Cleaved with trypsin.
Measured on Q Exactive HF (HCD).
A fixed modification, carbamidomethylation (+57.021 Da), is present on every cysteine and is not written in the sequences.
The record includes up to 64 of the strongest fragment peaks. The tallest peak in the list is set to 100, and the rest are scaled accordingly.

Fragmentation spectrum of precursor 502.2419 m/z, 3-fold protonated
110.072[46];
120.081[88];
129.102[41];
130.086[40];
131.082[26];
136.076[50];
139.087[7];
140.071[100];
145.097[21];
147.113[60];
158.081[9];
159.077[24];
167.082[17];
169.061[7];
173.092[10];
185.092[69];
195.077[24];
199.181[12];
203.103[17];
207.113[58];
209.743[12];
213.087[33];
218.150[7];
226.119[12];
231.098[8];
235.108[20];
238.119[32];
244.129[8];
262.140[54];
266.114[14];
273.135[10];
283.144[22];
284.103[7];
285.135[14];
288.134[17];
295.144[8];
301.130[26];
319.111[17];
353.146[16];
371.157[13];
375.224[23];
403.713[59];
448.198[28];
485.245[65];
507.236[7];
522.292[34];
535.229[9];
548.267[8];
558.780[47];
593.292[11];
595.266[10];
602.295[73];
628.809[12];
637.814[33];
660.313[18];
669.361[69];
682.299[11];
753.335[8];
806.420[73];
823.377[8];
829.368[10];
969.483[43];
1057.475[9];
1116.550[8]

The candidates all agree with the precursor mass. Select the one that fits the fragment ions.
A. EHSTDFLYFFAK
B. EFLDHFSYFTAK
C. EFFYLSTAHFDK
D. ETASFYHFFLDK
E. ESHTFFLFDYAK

Option: D; peptide: ETASFYHFFLDK.

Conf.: 0.99
Matched peaks: 120.081 [F immonium] | 806.420 [y6+] | 602.295 [y9++] | 669.361 [y5+] | 485.245 [y7++] | 147.113 [y1+] | 403.713 [y6++] | 207.113 [internal-SF-CO] | 262.140 [y2+] | 136.076 [Y immonium] | 558.780 [y8++] | 110.072 [H immonium] | 969.483 [y7+] | 129.102 [y1-H2O+] | 130.086 [y1-NH3+] | 522.292 [y4+] | 637.814 [y10++] | 213.087 [b2-H2O+] | 448.198 [internal-FYH] | 301.130 [internal-YH] | 131.082 [internal-AS-CO] | 159.077 [internal-AS] | 375.224 [y3+] | 145.097 [internal-TA-CO] | 235.108 [internal-SF] | 203.103 [a2+] | 285.135 [internal-HF] | 371.157 [b4-H2O+] | 628.809 [y10-H2O++] | 593.292 [y9-H2O++] | 173.092 [internal-TA] | 595.266 [internal-FYHF] | 273.135 [internal-YH-CO] | 535.229 [internal-SFYH] | 231.098 [b2+] | 244.129 [y2-H2O+] | 295.144 [internal-FF] | 1116.550 [y8+]